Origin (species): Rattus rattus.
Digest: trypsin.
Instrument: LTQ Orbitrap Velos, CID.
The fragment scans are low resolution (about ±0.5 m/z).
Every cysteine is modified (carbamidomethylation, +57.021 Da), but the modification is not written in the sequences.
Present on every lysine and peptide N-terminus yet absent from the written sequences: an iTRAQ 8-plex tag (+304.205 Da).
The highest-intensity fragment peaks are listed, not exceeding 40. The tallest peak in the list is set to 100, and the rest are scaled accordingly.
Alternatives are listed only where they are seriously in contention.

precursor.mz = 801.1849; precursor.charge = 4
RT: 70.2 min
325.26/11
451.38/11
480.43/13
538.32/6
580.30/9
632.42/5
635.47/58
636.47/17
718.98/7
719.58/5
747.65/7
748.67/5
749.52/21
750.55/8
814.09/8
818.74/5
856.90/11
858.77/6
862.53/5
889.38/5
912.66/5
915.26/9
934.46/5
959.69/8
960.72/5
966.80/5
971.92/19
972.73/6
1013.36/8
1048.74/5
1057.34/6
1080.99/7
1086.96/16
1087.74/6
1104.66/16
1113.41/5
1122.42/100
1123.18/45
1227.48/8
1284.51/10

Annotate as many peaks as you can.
[(451.38, "y1"), (480.43, "y6²⁺"), (538.32, "y2"), (580.30, "y8²⁺"), (635.47, "y3"), (636.47, "y3 isotope"), (749.52, "y4"), (750.55, "y4 isotope"), (858.77, "b12²⁺"), (915.26, "b13²⁺"), (959.69, "y6"), (960.72, "y6 isotope"), (971.92, "b14²⁺"), (1086.96, "b16²⁺"), (1122.42, "b17²⁺"), (1227.48, "b19²⁺"), (1284.51, "b20²⁺")]

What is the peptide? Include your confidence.
DQLQTFSEEHPVLLTEAPLNPSK
Reliability: 0.99

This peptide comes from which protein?
Beta-centractin (Actr1b, B2RYJ7, Rattus norvegicus), residues 97 to 119; number of other genes with the same peptide: 1.

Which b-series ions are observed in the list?
b12, b13, b14, b16, b17, b19 and b20.